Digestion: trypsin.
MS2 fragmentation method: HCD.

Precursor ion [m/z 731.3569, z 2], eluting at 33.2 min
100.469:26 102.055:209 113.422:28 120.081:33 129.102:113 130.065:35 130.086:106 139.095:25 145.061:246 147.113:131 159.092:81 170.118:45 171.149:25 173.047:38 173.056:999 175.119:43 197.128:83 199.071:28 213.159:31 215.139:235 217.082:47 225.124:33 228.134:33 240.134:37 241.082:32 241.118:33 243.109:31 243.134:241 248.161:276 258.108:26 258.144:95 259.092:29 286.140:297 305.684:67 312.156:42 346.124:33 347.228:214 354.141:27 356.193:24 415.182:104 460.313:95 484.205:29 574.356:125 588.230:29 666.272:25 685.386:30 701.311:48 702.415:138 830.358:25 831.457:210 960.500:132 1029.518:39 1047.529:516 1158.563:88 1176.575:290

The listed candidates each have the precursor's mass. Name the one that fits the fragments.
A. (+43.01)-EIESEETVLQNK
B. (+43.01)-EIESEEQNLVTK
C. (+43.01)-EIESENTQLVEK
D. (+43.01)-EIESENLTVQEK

B fits best.

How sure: 90%
Identified fragments:
E immonium 102.055
y1-H2O 129.102
y1-NH3 130.086
a1 145.061
y1 147.113
b1 173.056
int. ES-H2O 199.071
int. LV 213.159
int. IE-CO 215.139
int. ES 217.082
int. IE-H2O 225.124
int. NL 228.134
int. EE-H2O 241.082
int. QN 243.109
int. IE 243.134
y2 248.161
int. EQ 258.108
a2 258.144
int. EE 259.092
b2 286.140
int. ESE 346.124
y3 347.228
int. QNL 356.193
b3 415.182
y4 460.313
b4-H2O 484.205
y5 574.356
y6-NH3 685.386
y6 702.415
y7 831.457
y8 960.500
y9-H2O 1029.518
y9 1047.529
y10-H2O 1158.563
y10 1176.575